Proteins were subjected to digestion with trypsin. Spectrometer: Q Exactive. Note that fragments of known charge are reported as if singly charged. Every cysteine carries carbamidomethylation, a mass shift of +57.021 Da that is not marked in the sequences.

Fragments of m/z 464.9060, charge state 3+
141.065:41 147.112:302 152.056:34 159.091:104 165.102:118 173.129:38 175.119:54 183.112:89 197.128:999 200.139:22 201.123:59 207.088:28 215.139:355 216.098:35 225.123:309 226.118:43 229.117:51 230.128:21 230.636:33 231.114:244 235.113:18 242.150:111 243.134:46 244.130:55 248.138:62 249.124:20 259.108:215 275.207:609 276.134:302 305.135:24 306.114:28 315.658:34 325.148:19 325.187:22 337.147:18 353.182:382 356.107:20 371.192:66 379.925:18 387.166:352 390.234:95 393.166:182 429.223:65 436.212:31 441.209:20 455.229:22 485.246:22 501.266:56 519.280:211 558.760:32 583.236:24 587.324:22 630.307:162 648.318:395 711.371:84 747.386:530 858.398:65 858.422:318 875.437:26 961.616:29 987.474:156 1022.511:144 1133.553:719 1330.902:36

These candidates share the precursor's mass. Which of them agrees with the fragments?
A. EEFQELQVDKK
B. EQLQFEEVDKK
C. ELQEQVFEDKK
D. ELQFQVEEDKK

D: ELQFQVEEDKK. Matches (b and y ions) = 3 for A, 6 for B, 7 for C and 10 for D.

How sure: 0.99
Fragment annotation:
- y(9)-NH3, 1133.553
- y(2), 275.207
- y(6), 747.386
- y(5), 648.318
- b(3)-H2O, 353.182
- a(2), 215.139
- y(7)-NH3, 858.422
- b(2)-H2O, 225.123
- y(1), 147.112
- internal QF, 276.134
- y(4), 519.280
- y(5)-H2O, 630.307
- y(8), 1022.511
- internal LQ, 242.150
- y(3), 390.234
- b(3), 371.192
- y(7)-H2O++, 429.223
- internal QF-CO, 248.138
- internal VE-CO, 201.123
- y(4)-H2O, 501.266
- internal DK, 244.130
- internal VE, 229.117
- b(2), 243.134
- y(5)-H2O++, 315.658
- y(7), 875.437